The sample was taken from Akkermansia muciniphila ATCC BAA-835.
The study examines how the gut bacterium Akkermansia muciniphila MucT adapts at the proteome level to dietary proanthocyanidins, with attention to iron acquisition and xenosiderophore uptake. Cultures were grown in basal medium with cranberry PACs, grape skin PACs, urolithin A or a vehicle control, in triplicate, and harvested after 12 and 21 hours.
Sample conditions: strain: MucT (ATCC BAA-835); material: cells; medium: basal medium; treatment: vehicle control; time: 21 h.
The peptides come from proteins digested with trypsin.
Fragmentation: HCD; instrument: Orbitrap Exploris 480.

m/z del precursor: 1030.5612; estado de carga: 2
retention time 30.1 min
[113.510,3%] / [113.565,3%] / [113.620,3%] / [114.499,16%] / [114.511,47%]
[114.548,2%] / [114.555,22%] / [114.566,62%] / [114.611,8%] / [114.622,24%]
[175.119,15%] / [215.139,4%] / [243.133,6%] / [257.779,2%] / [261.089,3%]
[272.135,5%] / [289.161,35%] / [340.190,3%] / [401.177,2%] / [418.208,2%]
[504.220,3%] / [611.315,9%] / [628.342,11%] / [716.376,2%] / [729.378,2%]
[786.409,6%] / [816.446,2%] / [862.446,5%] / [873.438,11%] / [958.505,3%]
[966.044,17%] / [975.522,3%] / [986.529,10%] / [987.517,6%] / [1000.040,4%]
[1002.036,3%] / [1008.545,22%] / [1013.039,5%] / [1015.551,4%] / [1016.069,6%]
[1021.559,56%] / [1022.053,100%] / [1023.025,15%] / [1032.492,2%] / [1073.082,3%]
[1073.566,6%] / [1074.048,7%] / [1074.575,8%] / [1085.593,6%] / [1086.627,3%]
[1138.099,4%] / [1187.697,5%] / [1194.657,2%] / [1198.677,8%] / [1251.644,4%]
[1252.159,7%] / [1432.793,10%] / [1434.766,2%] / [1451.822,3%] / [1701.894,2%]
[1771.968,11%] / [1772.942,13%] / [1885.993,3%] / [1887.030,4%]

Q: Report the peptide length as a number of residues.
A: 18 amino acid residues.

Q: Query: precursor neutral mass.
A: The m/z less the proton mass (1.00728), all multiplied by 2, is 2059.108 Da.

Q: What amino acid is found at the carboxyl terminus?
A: Arginine [R].

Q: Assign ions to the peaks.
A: 175.119 y1 | 289.161 y2 | 418.208 y3 | 628.342 y5 | 729.378 y6 | 786.409 y7 | 873.438 y8 | 986.529 y9 | 1085.593 y10 | 1198.677 y11 | 816.446 y14++ | 966.044 y17++ | 243.133 b2 | 862.446 b7 | 975.522 b8 | 1074.575 b9 | 1187.697 b10 | 1432.793 b13 | 1771.968 b16 | 1885.993 b17 | 272.135 y2-NH3 | 401.177 y3-NH3 | 611.315 y5-NH3 | 1451.822 y13-NH3 | 1701.894 y15-NH3 | 958.505 b8-NH3 | 215.139 a2 | 1021.559 parent-H2O++ | 1022.053 parent-NH3++

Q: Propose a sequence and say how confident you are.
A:
* EIVSYNRLVLSGTPIENR - 0.99